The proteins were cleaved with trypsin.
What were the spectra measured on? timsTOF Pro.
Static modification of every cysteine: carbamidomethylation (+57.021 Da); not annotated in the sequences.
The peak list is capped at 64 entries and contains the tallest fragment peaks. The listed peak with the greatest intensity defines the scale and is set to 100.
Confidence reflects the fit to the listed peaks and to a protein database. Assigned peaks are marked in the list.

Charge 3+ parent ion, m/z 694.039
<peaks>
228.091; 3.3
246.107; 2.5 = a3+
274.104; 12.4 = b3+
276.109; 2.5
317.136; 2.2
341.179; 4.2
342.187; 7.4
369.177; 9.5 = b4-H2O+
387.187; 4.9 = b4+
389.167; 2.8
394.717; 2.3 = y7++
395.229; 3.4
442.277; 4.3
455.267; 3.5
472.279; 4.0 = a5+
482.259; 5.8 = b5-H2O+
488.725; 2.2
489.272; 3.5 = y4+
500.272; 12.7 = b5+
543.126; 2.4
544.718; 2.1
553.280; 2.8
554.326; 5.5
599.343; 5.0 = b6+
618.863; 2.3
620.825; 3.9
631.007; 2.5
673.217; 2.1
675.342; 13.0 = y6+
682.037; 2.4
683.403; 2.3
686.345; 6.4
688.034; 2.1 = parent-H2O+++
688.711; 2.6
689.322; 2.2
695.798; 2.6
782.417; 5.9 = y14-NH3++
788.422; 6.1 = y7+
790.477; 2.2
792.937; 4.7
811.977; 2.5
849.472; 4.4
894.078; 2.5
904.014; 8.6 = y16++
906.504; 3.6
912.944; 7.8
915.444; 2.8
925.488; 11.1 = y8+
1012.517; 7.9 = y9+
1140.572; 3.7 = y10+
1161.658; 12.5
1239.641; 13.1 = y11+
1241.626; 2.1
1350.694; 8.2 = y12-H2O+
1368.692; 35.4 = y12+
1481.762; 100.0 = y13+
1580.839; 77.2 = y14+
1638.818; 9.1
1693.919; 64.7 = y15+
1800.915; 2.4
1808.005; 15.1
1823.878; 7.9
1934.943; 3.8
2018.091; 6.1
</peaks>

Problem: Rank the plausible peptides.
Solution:
1. DGTLLVLEVQSHIGENTVR (firm)

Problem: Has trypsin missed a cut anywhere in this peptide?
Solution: No, none.

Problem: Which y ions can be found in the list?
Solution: y4, y6, y7, y8, y9, y10, y11, y12, y13, y14, y15 and y16.